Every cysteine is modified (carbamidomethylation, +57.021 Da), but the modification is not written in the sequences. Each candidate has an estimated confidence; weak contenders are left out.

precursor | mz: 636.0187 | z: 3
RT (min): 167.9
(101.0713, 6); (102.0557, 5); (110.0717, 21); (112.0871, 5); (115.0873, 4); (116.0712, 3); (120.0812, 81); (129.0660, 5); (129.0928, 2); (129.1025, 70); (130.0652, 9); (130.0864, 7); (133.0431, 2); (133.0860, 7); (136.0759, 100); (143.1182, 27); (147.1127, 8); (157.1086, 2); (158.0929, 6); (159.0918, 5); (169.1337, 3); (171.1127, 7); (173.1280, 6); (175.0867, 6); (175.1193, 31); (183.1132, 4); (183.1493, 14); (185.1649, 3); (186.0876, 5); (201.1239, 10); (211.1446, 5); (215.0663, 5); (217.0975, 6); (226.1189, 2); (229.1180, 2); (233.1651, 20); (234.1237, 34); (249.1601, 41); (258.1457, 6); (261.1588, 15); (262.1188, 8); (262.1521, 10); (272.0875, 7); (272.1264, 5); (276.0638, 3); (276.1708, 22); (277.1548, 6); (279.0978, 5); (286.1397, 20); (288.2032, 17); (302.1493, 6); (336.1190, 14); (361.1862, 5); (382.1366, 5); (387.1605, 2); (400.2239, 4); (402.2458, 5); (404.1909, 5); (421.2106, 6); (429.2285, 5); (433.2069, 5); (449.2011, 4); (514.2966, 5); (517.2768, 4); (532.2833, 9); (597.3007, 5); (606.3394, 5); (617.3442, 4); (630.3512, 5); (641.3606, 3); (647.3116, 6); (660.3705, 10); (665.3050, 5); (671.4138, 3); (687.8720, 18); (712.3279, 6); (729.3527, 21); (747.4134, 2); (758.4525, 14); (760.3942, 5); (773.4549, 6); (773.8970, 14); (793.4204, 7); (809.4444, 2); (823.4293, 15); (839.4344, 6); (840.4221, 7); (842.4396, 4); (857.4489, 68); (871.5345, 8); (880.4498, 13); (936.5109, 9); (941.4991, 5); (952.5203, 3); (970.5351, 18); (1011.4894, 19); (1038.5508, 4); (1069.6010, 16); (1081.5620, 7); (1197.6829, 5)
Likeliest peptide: LYDGLFKVIPLDRDNK, 99%
Modifications: none | Chemical formula: C88H140N22O25 | Calculated monoisotopic mass: 1905.0360 Da | Precursor error: -0.9 ppm | Cleavages seen: 10 of 15 | Protein match: DNA damage-binding protein 1 (DDB1, Q16531) | Location: 135-150 | Measured neutral mass: 1905.034 Da | Residues whose order the peaks leave open: L1-Y2, D3-G4, L5-K7, R13-D14
Marked peaks: 136.0759 (immonium Y), 120.0812 (immonium F), 129.1025 (y1-H2O), 857.4489 (y7), 249.1601 (a2), 286.1397 (int DGL), 970.5351 (y8), 1069.6010 (y9), 261.1588 (y2), 336.1190 (int YDG), 936.5109 (b8), 532.2833 (y4), 147.1127 (y1), 840.4221 (y7-NH3), 130.0864 (y1-NH3), 277.1548 (b2), 421.2106 (a4), 839.4344 (y7-H2O), 647.3116 (y5), 597.3007 (int PLDRD), 429.2285 (y7²⁺), 433.2069 (int DGLF), 760.3942 (y6), 112.0871 (immonium R-NH3), 449.2011 (b4), 952.5203 (y8-H2O), 387.1605 (int DRD)

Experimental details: The sample under study is from Homo sapiens. Experimental condition: material: peripheral blood mononuclear cells; treatment: inflammatory stimulation; extract: cytoplasmic protein fraction; method: Q Exactive, shotgun LC-MS/MS. The sample was digested using trypsin. Fragmentation technique: HCD.